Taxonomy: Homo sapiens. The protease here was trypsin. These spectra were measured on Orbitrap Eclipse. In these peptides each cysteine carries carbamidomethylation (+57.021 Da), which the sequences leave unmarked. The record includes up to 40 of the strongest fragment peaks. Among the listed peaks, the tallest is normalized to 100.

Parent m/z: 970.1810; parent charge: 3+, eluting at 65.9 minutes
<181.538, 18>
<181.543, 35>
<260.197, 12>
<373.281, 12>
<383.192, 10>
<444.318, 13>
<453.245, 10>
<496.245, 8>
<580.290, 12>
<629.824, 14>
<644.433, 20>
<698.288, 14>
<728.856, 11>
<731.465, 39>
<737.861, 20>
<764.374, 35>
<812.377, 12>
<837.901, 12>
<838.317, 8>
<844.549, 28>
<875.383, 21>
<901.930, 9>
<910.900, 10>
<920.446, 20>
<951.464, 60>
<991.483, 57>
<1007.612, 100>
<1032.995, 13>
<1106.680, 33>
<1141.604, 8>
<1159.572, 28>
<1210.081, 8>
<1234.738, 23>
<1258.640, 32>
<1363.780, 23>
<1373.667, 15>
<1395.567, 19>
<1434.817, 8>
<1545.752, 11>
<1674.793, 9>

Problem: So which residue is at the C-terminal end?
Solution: Lysine [K].

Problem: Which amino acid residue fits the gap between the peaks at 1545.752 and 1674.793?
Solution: The residue mass of glutamate (E) is 129.043, which matches the gap of 129.041.

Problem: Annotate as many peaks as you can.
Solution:
y2 +LK: 260.197
y3 +L: 373.281
y4 +A: 444.318
y6 +SL: 644.433
y7 +S: 731.465
y8 +I: 844.549
y9 +Y: 1007.612
y10 +V: 1106.680
y11 +Q: 1234.738
y12 +E: 1363.780
y13 +A: 1434.817
b5: 453.245
b10: 920.446
b11 +A: 991.483
b13 +PA: 1159.572
b14 +V: 1258.640
b15 +D: 1373.667
b17 +TA: 1545.752
b18 +E: 1674.793
int PAVD: 383.192

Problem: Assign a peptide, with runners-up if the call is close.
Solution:
1. PGLGQGPPTDAPAVDTAEQVYISSLALLK - confident

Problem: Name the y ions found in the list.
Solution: y2, y3, y4, y6, y7, y8, y9, y10, y11, y12 and y13.

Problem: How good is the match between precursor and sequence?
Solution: Expected m/z 970.1816; deviation -0.6 ppm.

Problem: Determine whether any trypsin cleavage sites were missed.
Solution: No site was missed.

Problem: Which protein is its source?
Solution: 26S proteasome non-ATPase regulatory subunit 14 (PSMD14, O00487), residues 12 to 40.